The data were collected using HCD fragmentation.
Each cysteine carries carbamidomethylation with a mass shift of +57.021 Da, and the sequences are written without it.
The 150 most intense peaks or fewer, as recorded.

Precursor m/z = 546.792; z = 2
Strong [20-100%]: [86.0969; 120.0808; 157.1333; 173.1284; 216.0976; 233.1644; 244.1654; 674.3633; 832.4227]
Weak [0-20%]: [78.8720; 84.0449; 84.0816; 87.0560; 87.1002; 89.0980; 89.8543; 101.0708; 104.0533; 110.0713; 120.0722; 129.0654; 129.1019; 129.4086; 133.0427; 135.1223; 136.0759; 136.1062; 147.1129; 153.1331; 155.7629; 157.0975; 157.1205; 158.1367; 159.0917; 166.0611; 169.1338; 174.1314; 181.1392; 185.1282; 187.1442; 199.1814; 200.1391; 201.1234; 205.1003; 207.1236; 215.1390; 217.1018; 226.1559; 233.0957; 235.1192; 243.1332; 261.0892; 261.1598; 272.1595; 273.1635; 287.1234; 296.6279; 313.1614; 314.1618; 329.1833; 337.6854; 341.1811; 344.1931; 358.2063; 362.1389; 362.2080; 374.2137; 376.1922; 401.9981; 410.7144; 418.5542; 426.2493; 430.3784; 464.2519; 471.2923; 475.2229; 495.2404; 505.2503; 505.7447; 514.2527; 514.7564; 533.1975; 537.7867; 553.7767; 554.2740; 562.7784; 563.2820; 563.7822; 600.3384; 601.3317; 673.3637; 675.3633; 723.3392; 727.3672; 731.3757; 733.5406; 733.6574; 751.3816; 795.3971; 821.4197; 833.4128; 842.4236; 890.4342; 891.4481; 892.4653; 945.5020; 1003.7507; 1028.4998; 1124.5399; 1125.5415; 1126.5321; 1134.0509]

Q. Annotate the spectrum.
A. 147.1129 y1, 244.1654 y2, 358.2063 y3, 471.2923 y4, 600.3384 y5, 731.3757 y6, 832.4227 y7, 945.5020 y8, 261.1598 b2, 362.2080 b3, 129.1019 y1-18, 226.1559 y2-18, 341.1811 y3-17, 464.2519 y8-18^2, 344.1931 b3-18, 233.1644 a2, 537.7867 prec-18^2, 187.1442 internal LT-28, 205.1003 internal TM-28, 215.1390 internal LT, 233.0957 internal TM, 243.1332 internal EI, 261.0892 internal ME, 362.1389 internal TME, 475.2229 internal LTME, 84.0449 imm. E-18, 84.0816 imm. K-17, 86.0969 imm. L/I, 87.0560 imm. N, 104.0533 imm. M, 120.0808 imm. F, 87.1002 imm. L/I isotope

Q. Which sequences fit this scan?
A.
1. FLTMEINPK - 99%